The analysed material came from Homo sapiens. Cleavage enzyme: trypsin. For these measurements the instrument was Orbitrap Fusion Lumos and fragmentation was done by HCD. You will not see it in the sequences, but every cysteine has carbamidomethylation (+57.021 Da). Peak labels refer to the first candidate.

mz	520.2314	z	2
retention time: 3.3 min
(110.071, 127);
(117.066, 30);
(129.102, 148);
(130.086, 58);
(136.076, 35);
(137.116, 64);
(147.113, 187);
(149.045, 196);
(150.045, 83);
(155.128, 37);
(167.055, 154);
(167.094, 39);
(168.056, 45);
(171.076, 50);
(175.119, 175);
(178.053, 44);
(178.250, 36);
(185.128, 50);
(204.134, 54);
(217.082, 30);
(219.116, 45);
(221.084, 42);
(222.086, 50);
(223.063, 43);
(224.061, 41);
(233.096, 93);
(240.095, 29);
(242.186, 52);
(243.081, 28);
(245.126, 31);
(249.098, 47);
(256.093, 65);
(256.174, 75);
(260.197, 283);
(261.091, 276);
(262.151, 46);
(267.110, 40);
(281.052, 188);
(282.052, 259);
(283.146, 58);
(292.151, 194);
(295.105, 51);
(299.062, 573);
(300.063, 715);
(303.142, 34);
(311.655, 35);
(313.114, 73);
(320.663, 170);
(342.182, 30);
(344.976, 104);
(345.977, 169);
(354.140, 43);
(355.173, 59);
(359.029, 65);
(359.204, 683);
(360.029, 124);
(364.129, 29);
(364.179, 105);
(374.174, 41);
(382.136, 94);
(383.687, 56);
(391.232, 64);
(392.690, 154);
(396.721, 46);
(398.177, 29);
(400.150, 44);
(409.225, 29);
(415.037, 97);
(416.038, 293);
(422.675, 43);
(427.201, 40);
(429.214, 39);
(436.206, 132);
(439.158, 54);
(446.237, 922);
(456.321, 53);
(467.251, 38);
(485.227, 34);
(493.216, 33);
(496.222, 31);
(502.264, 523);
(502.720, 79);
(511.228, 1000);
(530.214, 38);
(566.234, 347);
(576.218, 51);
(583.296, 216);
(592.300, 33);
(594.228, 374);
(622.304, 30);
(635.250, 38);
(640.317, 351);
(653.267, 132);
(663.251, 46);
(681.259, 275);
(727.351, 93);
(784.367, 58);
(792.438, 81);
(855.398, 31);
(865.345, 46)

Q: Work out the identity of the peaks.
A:
* 175.12 = y1 +R
* 262.15 = y2 +S
* 359.20 = y3 +P
* 446.24 = y4 +S
* 583.30 = y5 +H
* 292.15 = y5^2
* 640.32 = y6 +G
* 320.66 = y6^2
* 727.35 = y7 +S
* 364.18 = y7^2
* 784.37 = y8 +G
* 392.69 = y8^2
* 436.21 = y9^2 +S
* 256.09 = b3 +(pyro)-QGS
* 313.11 = b4 +G
* 400.15 = b5 +S
* 594.23 = b7 +GH
* 681.26 = b8 +S
* 865.35 = b10 +PS
* 245.13 = y2-NH3
* 342.18 = y3-NH3
* 429.21 = y4-NH3
* 283.15 = y5-H2O^2
* 622.30 = y6-H2O
* 311.66 = y6-H2O^2
* 355.17 = y7-H2O^2
* 383.69 = y8-H2O^2
* 427.20 = y9-H2O^2
* 295.11 = b4-H2O
* 382.14 = b5-H2O
* 439.16 = b6-H2O
* 576.22 = b7-H2O
* 663.25 = b8-H2O
* 566.23 = a7
* 653.27 = a8
* 511.23 = precursor-H2O^2
* 110.07 = immonium H

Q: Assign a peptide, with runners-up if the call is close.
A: (pyro)-QGSGSGHSPSR
Match confidence: 0.99
Competing matches: none

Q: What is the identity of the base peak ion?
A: The annotation at m/z 511.228 is precursor-H2O^2, which stands for the whole peptide after loss of water.

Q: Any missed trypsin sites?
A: None were missed.